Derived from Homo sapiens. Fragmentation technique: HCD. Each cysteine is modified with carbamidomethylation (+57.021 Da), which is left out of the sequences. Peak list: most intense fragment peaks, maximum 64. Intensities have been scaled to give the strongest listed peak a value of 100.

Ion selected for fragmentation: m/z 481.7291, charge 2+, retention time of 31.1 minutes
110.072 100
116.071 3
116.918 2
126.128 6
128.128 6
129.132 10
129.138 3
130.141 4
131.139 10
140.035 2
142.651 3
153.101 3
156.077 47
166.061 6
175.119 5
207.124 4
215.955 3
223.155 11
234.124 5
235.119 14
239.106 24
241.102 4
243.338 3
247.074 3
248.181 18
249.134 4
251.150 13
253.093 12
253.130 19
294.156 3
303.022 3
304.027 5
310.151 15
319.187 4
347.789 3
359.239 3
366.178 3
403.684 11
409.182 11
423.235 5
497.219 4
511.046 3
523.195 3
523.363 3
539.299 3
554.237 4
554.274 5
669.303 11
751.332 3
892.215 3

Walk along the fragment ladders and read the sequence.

For the precursor at m/z 481.7291 in charge state 2+, the neutral mass is 961.444 Da.

y series (read from the C-terminus; start 19.018, water plus a proton):
y1 156.077: +137.059 = H
y2 253.130: +97.053 = P
y3 310.151: +57.021 = G
y4 423.235: +113.084 = L/I
y5 554.274: +131.039 = M
y6 669.303: +115.029 = D
Step from the last y ion to MH+: 293.15 = maybe H + R; order not shown

With a proton (1.007) as the starting point, the b ladder from the N-terminus reads:
b2 294.156: +293.149 = maybe H + R; order not shown
b3 409.182: +115.026 = D

Sequence with mass gaps: {293.149}DMLGPH. Read L as L or I.

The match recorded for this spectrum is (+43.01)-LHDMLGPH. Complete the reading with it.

- (+43.01)-LH: calculated 293.149, observed 293.149
The whole peptide comes to 961.444 Da, against 961.444 measured.

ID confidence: very strong
Marked peaks:
110.07,Imm-H
156.08,y1
235.12,y2-H2O
247.07,internal DM
253.09,internal HD
253.13,y2
294.16,b2
310.15,y3
403.68,y7(2+)
409.18,b3
423.24,y4
497.22,internal HDML
554.27,y5
669.30,y6